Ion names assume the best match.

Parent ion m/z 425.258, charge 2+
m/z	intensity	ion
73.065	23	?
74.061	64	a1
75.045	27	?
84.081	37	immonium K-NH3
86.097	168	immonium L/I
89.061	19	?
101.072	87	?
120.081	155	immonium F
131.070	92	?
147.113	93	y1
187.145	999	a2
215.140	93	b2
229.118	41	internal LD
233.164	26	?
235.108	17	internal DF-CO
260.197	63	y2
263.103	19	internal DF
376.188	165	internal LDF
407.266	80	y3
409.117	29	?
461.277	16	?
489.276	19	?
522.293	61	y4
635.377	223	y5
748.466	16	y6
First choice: TLLDFLK
How sure: 0.99
Theoretical neutral mass: 848.5008 Da
Matched intensity: 87%
Source protein: Malate:quinone oxidoreductase (PF3D7_0616800, C6KT09)
Protein positions: 373-379
Species: Plasmodium falciparum
Measured neutral mass: 848.501 Da
Order not fixed by the main ion series: none

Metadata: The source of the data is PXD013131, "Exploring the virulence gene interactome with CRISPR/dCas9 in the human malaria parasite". The sample analysed here came from Plasmodium falciparum 3D7. Conditions of this sample: strain: 3D7. Digestion enzyme: trypsin. Acquired on Q Exactive HF-X with HCD.